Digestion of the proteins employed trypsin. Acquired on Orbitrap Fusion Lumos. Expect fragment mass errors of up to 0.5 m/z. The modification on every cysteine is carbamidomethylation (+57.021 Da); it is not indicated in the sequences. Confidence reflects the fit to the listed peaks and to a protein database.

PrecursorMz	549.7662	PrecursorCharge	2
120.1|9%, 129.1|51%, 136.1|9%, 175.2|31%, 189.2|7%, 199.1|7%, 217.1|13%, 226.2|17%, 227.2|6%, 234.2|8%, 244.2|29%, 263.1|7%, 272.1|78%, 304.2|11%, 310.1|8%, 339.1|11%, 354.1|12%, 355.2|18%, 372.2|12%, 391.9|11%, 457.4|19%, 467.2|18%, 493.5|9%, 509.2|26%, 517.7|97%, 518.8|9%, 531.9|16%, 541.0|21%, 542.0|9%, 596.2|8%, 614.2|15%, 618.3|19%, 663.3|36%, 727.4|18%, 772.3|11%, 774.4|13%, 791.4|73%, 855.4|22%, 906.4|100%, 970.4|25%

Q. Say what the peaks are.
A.
y1 +R 175.2
y2 +E 304.2
y3 +Y 467.2
y4 +M[Oxidation] 614.2
y5 +I 727.4
y6 +Q 855.4
y7 +D 970.4
b2 +KD 244.2
b3 +Q 372.2
y4-H2O 596.2
b2-H2O 226.2
b3-H2O 354.1
b3-NH3 355.2
b7-H2O 906.4
p-H2O^2 541.0
Y immonium 136.1

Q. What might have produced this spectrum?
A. KDQIM[Oxidation]YER 99%

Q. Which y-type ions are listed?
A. y1, y2, y3, y4, y5, y6 and y7.

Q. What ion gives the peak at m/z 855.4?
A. The ion y6 gives the peak at m/z 855.4; it corresponds to the last 6 residues (QIMYER), charge 1+.

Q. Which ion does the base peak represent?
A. Assignment for m/z 906.4: b7-H2O, i.e. the first 7 residues (KDQIMYE), charge 1+ after loss of water.